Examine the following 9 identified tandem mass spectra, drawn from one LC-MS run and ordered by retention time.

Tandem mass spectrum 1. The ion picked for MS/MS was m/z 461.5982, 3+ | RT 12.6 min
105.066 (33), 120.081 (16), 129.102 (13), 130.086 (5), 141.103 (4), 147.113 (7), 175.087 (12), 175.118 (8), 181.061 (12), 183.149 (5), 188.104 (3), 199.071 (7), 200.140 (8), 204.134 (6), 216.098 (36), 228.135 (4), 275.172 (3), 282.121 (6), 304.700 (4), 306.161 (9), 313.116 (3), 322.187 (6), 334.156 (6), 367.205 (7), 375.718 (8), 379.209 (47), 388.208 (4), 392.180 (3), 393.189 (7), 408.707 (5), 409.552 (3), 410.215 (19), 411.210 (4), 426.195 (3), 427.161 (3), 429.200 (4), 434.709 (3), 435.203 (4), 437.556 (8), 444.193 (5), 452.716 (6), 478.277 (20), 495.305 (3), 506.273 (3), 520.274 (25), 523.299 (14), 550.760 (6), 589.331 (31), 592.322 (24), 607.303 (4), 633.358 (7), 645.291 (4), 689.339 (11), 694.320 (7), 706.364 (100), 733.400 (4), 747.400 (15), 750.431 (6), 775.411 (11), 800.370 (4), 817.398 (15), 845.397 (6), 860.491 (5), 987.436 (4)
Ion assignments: {"147.113": "y1 +K", "204.134": "y2 +G", "275.172": "y3 +A", "520.274": "y6 +GST", "633.358": "y7 +I", "747.400": "y8 +N", "860.491": "y9 +I", "410.215": "b4", "523.299": "b5 +I", "750.431": "b7 +IN", "375.718": "b7²⁺", "129.102": "y1-H2O", "130.086": "y1-NH3", "393.189": "b4-NH3", "506.273": "b5-NH3", "733.400": "b7-NH3", "367.205": "b7-NH3²⁺", "495.305": "a5", "282.121": "SGH internal"}
Assignment: KSGHIINIGSTAGK, 0.99
Modified residues: none; Residues the ladder does not order: K1-H4, G9-T11
Apparently also in the isolation window: SQNNVGFR (2+), giving y1 175.118, b2 216.098, y2 322.187, y3 379.209, y4 478.277, y5 592.322, y6 706.364

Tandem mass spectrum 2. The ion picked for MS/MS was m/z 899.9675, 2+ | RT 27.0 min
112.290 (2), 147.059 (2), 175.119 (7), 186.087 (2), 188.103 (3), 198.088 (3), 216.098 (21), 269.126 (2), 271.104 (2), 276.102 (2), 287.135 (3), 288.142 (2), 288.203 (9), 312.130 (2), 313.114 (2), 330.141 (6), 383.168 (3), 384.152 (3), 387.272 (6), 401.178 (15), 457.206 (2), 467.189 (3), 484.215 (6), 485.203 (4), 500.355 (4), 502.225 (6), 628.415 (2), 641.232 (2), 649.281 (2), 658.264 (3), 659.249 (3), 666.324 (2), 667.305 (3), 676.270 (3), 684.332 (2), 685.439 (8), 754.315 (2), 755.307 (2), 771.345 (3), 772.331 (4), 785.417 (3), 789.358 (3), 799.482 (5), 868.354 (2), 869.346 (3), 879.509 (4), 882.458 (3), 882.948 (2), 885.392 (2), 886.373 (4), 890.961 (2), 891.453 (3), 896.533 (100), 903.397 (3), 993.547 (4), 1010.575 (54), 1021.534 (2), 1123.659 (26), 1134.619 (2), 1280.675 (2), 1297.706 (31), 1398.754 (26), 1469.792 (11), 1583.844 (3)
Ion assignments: {"175.119": "y1 +R", "288.203": "y2 +L", "387.272": "y3 +V", "500.355": "y4 +L", "628.415": "y5 +Q", "685.439": "y6 +G", "799.482": "y7 +N", "896.533": "y8 +P", "1010.575": "y9 +N", "1123.659": "y10 +L", "1297.706": "y11 +C[+71.0371]", "1398.754": "y12 +T", "1469.792": "y13 +A", "1583.844": "y14 +N", "216.098": "b2 +NT", "330.141": "b3 +N", "401.178": "b4 +A", "502.225": "b5 +T", "676.270": "b6 +C[+71.0371]", "789.358": "b7 +L", "903.397": "b8 +N", "879.509": "y8-NH3", "993.547": "y9-NH3", "1280.675": "y11-NH3", "198.088": "b2-H2O", "312.130": "b3-H2O", "313.114": "b3-NH3", "383.168": "b4-H2O", "384.152": "b4-NH3", "484.215": "b5-H2O", "485.203": "b5-NH3", "658.264": "b6-H2O", "659.249": "b6-NH3", "771.345": "b7-H2O", "772.331": "b7-NH3", "885.392": "b8-H2O", "886.373": "b8-NH3", "188.103": "a2", "890.961": "precursor-H2O²⁺", "891.453": "precursor-NH3²⁺", "186.087": "NA internal", "269.126": "PNG internal", "276.102": "TC[+71.0371] internal", "287.135": "TNA internal"}
Assignment: NTNATC[+71.0371]LNPNGQLVLR, 0.90

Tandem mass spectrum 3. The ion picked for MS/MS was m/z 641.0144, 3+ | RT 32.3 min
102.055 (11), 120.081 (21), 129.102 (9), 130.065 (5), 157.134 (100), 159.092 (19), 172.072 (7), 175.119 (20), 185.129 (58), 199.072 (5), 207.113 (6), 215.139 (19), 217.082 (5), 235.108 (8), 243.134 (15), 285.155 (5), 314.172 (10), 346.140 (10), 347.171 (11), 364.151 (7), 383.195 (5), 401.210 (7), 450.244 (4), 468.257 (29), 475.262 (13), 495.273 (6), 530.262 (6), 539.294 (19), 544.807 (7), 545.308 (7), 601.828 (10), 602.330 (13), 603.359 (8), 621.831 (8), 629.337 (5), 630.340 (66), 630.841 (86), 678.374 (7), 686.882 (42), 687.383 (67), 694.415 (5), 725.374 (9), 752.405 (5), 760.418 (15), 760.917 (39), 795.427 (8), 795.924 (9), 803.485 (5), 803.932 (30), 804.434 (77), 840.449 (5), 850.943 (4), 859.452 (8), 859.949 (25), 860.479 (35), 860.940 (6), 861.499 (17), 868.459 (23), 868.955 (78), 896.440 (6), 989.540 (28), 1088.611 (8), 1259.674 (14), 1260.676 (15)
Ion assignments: {"175.119": "y1 +R", "347.171": "y3 +GD", "475.262": "y4 +K", "603.359": "y5 +K", "989.540": "y9", "495.273": "y9²⁺", "1088.611": "y10 +V", "544.807": "y10²⁺", "601.828": "y11²⁺ +N", "1259.674": "y12 +G", "630.340": "y12²⁺", "686.882": "y13²⁺ +L", "760.418": "y14²⁺ +F", "803.932": "y15²⁺ +S", "868.459": "y16²⁺ +E", "185.129": "b2 +AL", "314.172": "b3 +E", "621.831": "y12-NH3²⁺", "678.374": "y13-NH3²⁺", "795.427": "y15-NH3²⁺", "859.452": "y16-H2O²⁺", "383.195": "b4-H2O", "530.262": "b5-H2O", "157.134": "a2", "172.072": "GN internal", "199.072": "ES-H2O internal", "207.113": "SF-CO internal", "215.139": "LE-CO internal", "217.082": "ES internal", "235.108": "SF internal", "243.134": "LE internal", "285.155": "LGN internal", "346.140": "ESF-H2O internal", "364.151": "ESF internal", "102.055": "immonium E", "120.081": "immonium F", "545.308": "y10²⁺+i", "602.330": "y11²⁺+i", "630.841": "y12²⁺+i", "687.383": "y13²⁺+i", "760.917": "y14²⁺+i", "795.924": "y15-NH3²⁺+i", "804.434": "y15²⁺+i", "859.949": "y16-H2O²⁺+i", "868.955": "y16²⁺+i", "1260.676": "y12+i"}
Assignment: ALESFLGNVEGSLKKGDR with an M+1 precursor, 0.90
Modified residues: none; Residues the ladder does not order: A1-L2, E10-L13, G16-D17

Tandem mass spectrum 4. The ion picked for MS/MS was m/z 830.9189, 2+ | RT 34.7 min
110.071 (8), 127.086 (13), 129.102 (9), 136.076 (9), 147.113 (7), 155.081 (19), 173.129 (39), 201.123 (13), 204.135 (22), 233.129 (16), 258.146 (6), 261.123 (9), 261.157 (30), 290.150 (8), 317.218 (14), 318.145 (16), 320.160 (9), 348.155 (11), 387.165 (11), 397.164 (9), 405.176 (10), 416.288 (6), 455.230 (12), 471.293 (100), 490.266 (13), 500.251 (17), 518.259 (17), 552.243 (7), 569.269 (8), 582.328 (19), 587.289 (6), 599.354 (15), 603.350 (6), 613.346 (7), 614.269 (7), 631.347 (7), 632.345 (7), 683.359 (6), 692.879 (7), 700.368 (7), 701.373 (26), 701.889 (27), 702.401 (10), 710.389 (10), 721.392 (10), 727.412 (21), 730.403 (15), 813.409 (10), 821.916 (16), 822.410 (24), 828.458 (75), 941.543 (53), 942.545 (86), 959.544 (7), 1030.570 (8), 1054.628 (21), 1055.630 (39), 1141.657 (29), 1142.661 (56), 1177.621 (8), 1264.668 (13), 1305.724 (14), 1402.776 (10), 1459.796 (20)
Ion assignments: {"147.113": "y1 +K", "204.135": "y2 +G", "317.218": "y3 +L", "416.288": "y4 +V", "959.544": "y9", "1030.570": "y10 +A", "1177.621": "y11 +F", "1264.668": "y12 +S", "701.373": "y13²⁺ +H", "397.164": "b3 +QMH", "129.102": "y1-H2O", "614.269": "b11-H2O²⁺", "821.916": "precursor-H2O²⁺", "822.410": "precursor-NH3²⁺", "110.071": "immonium H"}
Assignment: QMHSFAGNMLQVLGK, 0.90
Modified residues: none; Residues the ladder does not order: Q1-M2, G7-Q11
Apparently also in the isolation window: SIGPYSLITQQPLGGK (2+), giving b2 201.123, b3 258.146, y3 261.157, y5 471.293, b5 518.259, y6 599.354, y7 727.412, y8 828.458, y9 941.543, y10 1054.628, y11 1141.657

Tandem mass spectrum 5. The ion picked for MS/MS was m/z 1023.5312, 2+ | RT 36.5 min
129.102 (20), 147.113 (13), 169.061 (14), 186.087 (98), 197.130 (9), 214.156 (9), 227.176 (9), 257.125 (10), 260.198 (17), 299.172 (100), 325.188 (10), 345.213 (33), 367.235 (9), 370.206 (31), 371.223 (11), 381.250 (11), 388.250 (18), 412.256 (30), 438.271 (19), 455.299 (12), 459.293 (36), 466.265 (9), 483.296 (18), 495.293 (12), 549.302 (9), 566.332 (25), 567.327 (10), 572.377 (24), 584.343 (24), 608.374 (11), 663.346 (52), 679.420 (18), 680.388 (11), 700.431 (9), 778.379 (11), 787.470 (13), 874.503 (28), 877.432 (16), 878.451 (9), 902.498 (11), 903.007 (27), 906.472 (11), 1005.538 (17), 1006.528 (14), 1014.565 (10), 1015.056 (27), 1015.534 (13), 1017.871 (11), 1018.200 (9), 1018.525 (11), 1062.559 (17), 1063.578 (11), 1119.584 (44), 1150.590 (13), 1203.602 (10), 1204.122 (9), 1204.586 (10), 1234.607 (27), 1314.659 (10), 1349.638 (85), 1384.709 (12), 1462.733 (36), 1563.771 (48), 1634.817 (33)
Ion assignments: {"147.113": "y1 +K", "260.198": "y2 +L", "388.250": "y3 +Q", "459.293": "y4 +A", "572.377": "y5 +L", "700.431": "y6 +Q", "787.470": "y7 +S", "874.503": "y8 +S", "1005.538": "y9 +M", "1062.559": "y10 +G", "1119.584": "y11 +G", "1234.607": "y12 +D", "1349.638": "y13 +D", "1462.733": "y14 +I", "1563.771": "y15 +T", "1634.817": "y16 +A", "186.087": "b2 +GQ", "299.172": "b3 +I", "412.256": "b4 +L", "483.296": "b5 +A", "584.343": "b6 +T", "129.102": "y1-H2O", "371.223": "y3-NH3", "169.061": "b2-NH3", "466.265": "b5-NH3", "566.332": "b6-H2O", "679.420": "b7-H2O", "680.388": "b7-NH3", "455.299": "a5", "227.176": "IL internal"}
Assignment: GQILATIDDGGMSSQLAQLK, 0.99
Modified residues: none; Residues the ladder does not order: G1-Q2
Apparently also in the isolation window: KPLLENLSKFEDNGVAYMIKDPEVYR (3+), giving y5 663.346, y6 778.379, y7 906.472, y9 1150.590

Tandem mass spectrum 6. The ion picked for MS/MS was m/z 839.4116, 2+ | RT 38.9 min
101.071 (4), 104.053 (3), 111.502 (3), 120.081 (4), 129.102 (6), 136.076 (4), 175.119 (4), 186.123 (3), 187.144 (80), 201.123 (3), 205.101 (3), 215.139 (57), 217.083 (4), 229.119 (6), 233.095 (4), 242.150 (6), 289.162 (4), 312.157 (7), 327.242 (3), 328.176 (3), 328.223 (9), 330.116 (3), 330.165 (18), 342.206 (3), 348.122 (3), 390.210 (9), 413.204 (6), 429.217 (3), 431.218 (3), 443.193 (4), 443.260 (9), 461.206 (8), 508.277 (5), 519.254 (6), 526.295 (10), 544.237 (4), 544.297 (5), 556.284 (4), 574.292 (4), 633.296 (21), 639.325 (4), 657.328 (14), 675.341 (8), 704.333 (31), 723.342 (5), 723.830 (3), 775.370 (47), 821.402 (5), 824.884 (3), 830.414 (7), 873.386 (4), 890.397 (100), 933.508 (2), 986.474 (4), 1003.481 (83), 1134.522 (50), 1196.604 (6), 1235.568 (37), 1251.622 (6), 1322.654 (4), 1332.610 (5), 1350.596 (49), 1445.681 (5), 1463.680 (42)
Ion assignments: {"175.119": "y1 +R", "289.162": "y2 +N", "390.210": "y3 +T", "519.254": "y4 +E", "633.296": "y5 +N", "704.333": "y6 +A", "775.370": "y7 +A", "890.397": "y8 +D", "1003.481": "y9 +I", "1134.522": "y10 +M", "1235.568": "y11 +T", "1350.596": "y12 +D", "1463.680": "y13 +L", "215.139": "b2 +TI", "328.223": "b3 +L", "544.297": "b5 +DT", "675.341": "b6 +M", "1445.681": "y13-H2O", "723.342": "y13-H2O²⁺", "723.830": "y13-NH3²⁺", "657.328": "b6-H2O", "187.144": "a2", "201.123": "LD-CO internal", "205.101": "TM-CO internal", "217.083": "DT internal", "229.119": "LD internal", "233.095": "TM internal", "312.157": "LDT-H2O internal", "330.165": "LDT internal", "348.122": "DTM internal", "461.206": "LDTM internal", "104.053": "immonium M"}
Assignment: TILDTMIDAANETNR, 0.99
Modified residues: none; Residues the ladder does not order: T1-I2

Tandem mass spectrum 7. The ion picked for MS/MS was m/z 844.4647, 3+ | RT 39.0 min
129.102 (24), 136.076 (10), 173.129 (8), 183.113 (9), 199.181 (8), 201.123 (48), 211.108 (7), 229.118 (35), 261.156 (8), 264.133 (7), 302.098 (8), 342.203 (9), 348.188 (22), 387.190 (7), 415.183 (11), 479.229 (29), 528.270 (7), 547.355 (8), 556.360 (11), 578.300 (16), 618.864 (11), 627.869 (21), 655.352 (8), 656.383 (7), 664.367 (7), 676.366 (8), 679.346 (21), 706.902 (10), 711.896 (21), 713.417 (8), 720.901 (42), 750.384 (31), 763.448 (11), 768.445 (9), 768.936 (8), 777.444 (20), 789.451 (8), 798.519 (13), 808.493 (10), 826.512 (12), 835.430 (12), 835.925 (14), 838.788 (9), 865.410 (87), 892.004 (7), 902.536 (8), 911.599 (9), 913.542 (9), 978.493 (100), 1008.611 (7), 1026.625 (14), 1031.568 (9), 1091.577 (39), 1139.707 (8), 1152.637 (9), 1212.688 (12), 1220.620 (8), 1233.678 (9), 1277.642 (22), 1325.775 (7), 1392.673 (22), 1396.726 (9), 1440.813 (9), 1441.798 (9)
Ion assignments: {"261.156": "y2 +NK", "348.188": "y3 +S", "479.229": "y4 +M", "578.300": "y5 +V", "679.346": "y6 +T", "750.384": "y7 +A", "865.410": "y8 +D", "978.493": "y9 +I", "1091.577": "y10 +I", "1220.620": "y11 +E", "1277.642": "y12 +G", "1392.673": "y13 +D", "229.118": "b2 +EV", "342.203": "b3 +L", "713.417": "b6 +KDK", "826.512": "b7 +I", "913.542": "b8 +S", "1026.625": "b9 +L", "1139.707": "b10 +L", "627.869": "b11²⁺ +D", "656.383": "b12²⁺ +G", "720.901": "b13²⁺ +E", "777.444": "b14²⁺ +I", "129.102": "y1-H2O", "211.108": "b2-H2O", "808.493": "b7-H2O", "1008.611": "b9-H2O", "618.864": "b11-H2O²⁺", "711.896": "b13-H2O²⁺", "768.445": "b14-H2O²⁺", "768.936": "b14-NH3²⁺", "201.123": "a2", "838.788": "precursor-NH3³⁺", "302.098": "DGE internal", "387.190": "DATV internal", "415.183": "LDGE internal"}
Assignment: EVLKDKISLLDGEIIDATVMSNK, 0.99
Modified residues: none; Residues the ladder does not order: E1-V2, K4-K6, N22-K23

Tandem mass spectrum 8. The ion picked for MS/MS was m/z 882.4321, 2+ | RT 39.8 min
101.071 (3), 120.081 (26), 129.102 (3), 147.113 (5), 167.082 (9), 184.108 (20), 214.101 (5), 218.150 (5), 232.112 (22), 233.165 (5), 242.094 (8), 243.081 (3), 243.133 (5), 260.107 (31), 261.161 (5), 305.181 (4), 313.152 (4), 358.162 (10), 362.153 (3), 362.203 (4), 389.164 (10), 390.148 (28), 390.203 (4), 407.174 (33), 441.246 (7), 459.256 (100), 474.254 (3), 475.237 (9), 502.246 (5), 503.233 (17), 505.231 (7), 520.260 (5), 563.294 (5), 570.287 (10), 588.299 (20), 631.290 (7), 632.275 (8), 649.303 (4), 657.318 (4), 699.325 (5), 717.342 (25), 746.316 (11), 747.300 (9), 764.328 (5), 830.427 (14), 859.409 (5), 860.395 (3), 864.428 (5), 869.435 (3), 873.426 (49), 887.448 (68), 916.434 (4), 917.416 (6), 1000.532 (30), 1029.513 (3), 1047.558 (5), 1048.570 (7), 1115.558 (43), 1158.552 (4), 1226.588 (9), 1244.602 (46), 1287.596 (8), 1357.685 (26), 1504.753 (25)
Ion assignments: {"147.113": "y1 +K", "218.150": "y2 +A", "305.181": "y3 +S", "362.203": "y4 +G", "459.256": "y5 +P", "588.299": "y6 +E", "717.342": "y7 +E", "830.427": "y8 +L", "887.448": "y9 +G", "1000.532": "y10 +L", "1115.558": "y11 +D", "1244.602": "y12 +E", "1357.685": "y13 +L", "1504.753": "y14 +F", "260.107": "b2 +QM", "407.174": "b3 +F", "520.260": "b4 +L", "649.303": "b5 +E", "764.328": "b6 +D", "129.102": "y1-H2O", "441.246": "y5-H2O", "570.287": "y6-H2O", "699.325": "y7-H2O", "869.435": "y9-H2O", "1226.588": "y12-H2O", "242.094": "b2-H2O", "243.081": "b2-NH3", "389.164": "b3-H2O", "390.148": "b3-NH3", "502.246": "b4-H2O", "503.233": "b4-NH3", "631.290": "b5-H2O", "632.275": "b5-NH3", "746.316": "b6-H2O", "747.300": "b6-NH3", "859.409": "b7-H2O", "917.416": "b8-NH3", "1029.513": "b9-H2O", "1158.552": "b10-H2O", "1287.596": "b11-H2O", "101.071": "a1", "232.112": "a2", "873.426": "precursor-H2O²⁺", "233.165": "FL-CO internal", "243.133": "LE internal", "261.161": "FL internal", "313.152": "PGSA internal", "358.162": "LED internal", "390.203": "FLE internal", "505.231": "FLED internal", "120.081": "immonium F"}
Assignment: QMFLEDLGLEEPGSAK, 0.99
Modified residues: none; Residues the ladder does not order: Q1-M2

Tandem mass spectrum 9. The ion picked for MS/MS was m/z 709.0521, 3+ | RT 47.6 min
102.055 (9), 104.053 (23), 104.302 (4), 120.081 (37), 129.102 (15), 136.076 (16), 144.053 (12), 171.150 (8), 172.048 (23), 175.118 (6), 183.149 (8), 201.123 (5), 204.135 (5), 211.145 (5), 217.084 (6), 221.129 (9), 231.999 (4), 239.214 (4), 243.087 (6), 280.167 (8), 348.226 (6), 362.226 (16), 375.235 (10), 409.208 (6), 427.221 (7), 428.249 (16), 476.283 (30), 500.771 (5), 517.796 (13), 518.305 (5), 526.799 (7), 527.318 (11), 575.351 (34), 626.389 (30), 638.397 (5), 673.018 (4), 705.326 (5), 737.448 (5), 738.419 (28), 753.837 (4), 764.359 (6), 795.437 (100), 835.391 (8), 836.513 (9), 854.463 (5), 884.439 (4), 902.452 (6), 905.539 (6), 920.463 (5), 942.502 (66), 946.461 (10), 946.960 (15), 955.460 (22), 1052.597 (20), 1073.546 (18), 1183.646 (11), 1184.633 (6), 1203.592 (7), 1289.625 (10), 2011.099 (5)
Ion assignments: {"175.118": "y1 +R", "375.235": "y3 +SL", "476.283": "y4 +T", "575.351": "y5 +V", "738.419": "y6 +Y", "795.437": "y7 +G", "942.502": "y8 +F", "1073.546": "y9 +M", "1289.625": "y11 +SE", "527.318": "b5", "626.389": "b6 +V", "362.226": "b7²⁺ +P", "836.513": "b8 +L", "1052.597": "b10 +SE", "526.799": "b10²⁺", "1183.646": "b11 +M", "905.539": "b9-H2O", "517.796": "b10-H2O²⁺", "171.150": "a2", "183.149": "PL-CO internal", "201.123": "LS internal", "211.145": "PL internal", "217.084": "SE internal", "427.221": "PLSE internal", "428.249": "VKAE internal", "705.326": "PLSEMF internal", "102.055": "immonium E", "104.053": "immonium M", "120.081": "immonium F", "136.076": "immonium Y"}
Assignment: VVKAEVPLSEMFGYVTSLR, 0.99
Modified residues: none; Residues the ladder does not order: V1-E5, S9-E10, S17-L18

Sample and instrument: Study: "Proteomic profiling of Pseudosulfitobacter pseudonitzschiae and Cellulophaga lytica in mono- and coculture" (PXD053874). The study covers Cellulophaga lytica and Pseudosulfitobacter pseudonitzschiae. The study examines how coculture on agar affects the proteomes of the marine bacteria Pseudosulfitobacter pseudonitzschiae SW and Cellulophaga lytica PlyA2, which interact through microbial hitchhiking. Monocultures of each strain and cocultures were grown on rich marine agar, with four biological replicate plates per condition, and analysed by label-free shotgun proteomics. Experimental condition: material: cells from agar colonies; medium: RMAR agar (1.2% agar). Proteolytic enzyme: trypsin. For these measurements the instrument was Orbitrap Exploris 480 and fragmentation was done by HCD.